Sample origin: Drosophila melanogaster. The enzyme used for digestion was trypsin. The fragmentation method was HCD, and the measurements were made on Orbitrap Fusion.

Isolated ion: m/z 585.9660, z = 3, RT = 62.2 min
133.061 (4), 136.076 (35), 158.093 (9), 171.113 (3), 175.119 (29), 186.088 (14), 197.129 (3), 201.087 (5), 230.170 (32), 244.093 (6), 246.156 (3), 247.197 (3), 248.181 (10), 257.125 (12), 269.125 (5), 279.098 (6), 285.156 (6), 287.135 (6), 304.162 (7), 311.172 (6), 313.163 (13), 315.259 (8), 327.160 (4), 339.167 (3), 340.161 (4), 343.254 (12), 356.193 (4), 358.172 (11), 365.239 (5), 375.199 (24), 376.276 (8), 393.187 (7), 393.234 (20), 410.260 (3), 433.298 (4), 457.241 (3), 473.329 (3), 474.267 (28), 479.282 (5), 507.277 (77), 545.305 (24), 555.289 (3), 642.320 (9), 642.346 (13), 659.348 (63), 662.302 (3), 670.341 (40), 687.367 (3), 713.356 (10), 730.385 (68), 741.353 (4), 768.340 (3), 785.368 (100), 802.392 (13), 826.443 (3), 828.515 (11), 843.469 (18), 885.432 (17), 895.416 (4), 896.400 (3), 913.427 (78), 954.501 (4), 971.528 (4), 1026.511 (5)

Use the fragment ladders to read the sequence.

The neutral mass of the precursor (m/z 585.9660, 3+) is 1754.876 Da.

y ions: C-terminus first, starting mass water plus a proton (19.018):
y1 175.119: +156.101 = R
y2 304.162: +129.043 = E
y3 375.199: +71.037 = A
y4 474.267: +99.068 = V
y5 545.305: +71.038 = A
y6 659.348: +114.043 = N
y7 730.385: +71.037 = A
y8 843.469: +113.084 = L/I
y9 971.528: +128.059 = Q
Subtracting the last y ion from MH+: 784.36 = a gap, not read here

The b ions, taken from the N-terminus, build up from a proton (1.007):
b1 393.234: +392.227 = Y with the terminal +229.16
b2 507.277: +114.043 = N
b3 670.341: +163.064 = Y
b4 785.368: +115.027 = D
b5 913.427: +128.059 = Q
b6 1026.511: +113.084 = L/I

Peptide: [+229.1629]-YNYDQLANAVAER | calculated mass: 1754.879 Da. The ladders do not distinguish L from I.

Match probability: 99%
Ion assignments: 785.368 (b4); 913.427 (b5); 507.277 (b2); 730.385 (y7); 659.348 (y6); 670.341 (b3); 136.076 (imm. Y); 230.170 (cleaved tag); 175.119 (y1); 474.267 (y4); 375.199 (y3); 545.305 (y5); 393.234 (b1); 843.469 (y8); 885.432 (a5); 186.088 (internal AN); 642.346 (a3); 257.125 (internal ANA); 358.172 (y3-NH3); 713.356 (y7-NH3); 642.320 (y6-NH3); 158.093 (y1-NH3); 304.162 (y2); 285.156 (internal NAV); 279.098 (internal YD); 244.093 (internal DQ); 287.135 (y2-NH3); 479.282 (a2); 1026.511 (b6); 201.087 (internal AE); 365.239 (a1); 895.416 (b5-H2O); 356.193 (internal ANAV); 971.528 (y9); 954.501 (y9-NH3); 457.241 (y4-NH3); 768.340 (b4-NH3); 171.113 (internal AV); 826.443 (y8-NH3); 896.400 (b5-NH3)